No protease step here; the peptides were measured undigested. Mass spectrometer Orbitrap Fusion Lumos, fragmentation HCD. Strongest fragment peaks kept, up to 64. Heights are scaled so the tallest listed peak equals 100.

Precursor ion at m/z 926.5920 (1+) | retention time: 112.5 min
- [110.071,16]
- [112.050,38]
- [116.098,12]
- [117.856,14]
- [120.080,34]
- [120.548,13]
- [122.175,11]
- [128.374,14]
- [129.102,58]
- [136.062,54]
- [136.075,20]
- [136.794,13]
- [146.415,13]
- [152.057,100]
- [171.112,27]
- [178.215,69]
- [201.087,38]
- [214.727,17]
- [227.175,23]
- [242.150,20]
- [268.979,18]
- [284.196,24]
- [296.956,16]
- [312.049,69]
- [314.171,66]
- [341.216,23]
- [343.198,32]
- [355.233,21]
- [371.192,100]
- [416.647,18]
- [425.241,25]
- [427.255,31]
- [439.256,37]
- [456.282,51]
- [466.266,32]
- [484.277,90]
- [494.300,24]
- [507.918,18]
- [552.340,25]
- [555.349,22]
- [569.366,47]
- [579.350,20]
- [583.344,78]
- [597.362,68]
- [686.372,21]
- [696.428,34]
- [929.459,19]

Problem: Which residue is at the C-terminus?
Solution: Valine (V).

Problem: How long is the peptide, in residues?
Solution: Residue count: 9.

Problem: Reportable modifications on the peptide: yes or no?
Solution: None to report.

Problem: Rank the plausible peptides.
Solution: {"GLAEILVLV": "98%"}

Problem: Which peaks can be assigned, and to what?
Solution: 171.112 = b(2); 242.150 = b(3); 314.171 = LAE internal; 343.198 = a(4); 371.192 = b(4); 427.255 = LAEI internal; 456.282 = a(5); 466.266 = b(5)-H2O; 484.277 = b(5); 569.366 = a(6); 579.350 = b(6)-H2O; 597.362 = b(6); 696.428 = b(7)

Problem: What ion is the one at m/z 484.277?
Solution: Ion b(5) is the peak at m/z 484.277: the first 5 residues (GLAEI), charge 1+.

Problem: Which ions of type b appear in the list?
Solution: b2, b3, b4, b5, b6 and b7.

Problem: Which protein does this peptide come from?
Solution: Kelch-like protein 21 (KLHL21, Q9UJP4), residues 283 to 291.

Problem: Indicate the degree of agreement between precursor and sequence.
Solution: Calculation gives m/z 926.5921, hence an error of -0.1 ppm.